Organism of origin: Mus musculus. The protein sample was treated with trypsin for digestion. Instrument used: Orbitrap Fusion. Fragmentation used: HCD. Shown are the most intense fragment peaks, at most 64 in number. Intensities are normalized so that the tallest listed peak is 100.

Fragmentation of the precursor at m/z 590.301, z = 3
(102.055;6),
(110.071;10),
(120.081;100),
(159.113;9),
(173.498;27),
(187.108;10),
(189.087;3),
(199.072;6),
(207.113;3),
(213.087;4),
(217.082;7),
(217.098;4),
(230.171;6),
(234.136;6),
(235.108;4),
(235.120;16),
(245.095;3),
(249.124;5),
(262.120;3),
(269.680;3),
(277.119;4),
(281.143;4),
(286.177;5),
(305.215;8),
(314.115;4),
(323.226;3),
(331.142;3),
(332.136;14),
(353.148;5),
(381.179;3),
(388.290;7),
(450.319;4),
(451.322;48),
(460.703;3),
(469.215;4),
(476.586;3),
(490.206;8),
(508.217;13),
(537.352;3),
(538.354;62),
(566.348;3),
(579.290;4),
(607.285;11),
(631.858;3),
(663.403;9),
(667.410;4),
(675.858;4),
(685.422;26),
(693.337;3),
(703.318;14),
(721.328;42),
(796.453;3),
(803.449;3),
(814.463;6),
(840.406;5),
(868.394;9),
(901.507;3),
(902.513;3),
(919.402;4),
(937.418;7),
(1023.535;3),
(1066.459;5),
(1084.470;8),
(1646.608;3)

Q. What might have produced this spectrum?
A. HPDASVNFSEFSK[+304.2071]
Confidence: 99%
Other possibilities: none

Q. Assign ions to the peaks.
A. 451.322: y1 | 538.354: y2 | 269.680: y2^2 | 685.422: y3 | 814.463: y4 | 235.120: b2 | 508.217: b5 | 607.285: b6 | 721.328: b7 | 868.394: b8 | 1084.470: b10 | 667.410: y3-H2O | 796.453: y4-H2O | 332.136: b3-H2O | 490.206: b5-H2O | 703.318: b7-H2O | 937.418: b9-H2O | 469.215: b9-H2O^2 | 1066.459: b10-H2O | 579.290: a6 | 693.337: a7 | 840.406: a8 | 159.113: int SV-CO | 187.108: int SV | 189.087: int SE-CO | 199.072: int SE-H2O | 207.113: int FS-CO | 213.087: int PD | 217.082: int SE | 217.098: int FS-H2O | 235.108: int FS | 249.124: int EF-CO | 262.120: int NF | 277.119: int EF | 102.055: E immonium | 110.071: H immonium | 120.081: F immonium | 305.215: whole tag

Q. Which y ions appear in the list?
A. y1, y2, y3 and y4.

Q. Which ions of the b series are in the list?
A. b2, b5, b6, b7, b8 and b10.

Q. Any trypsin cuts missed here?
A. There are none.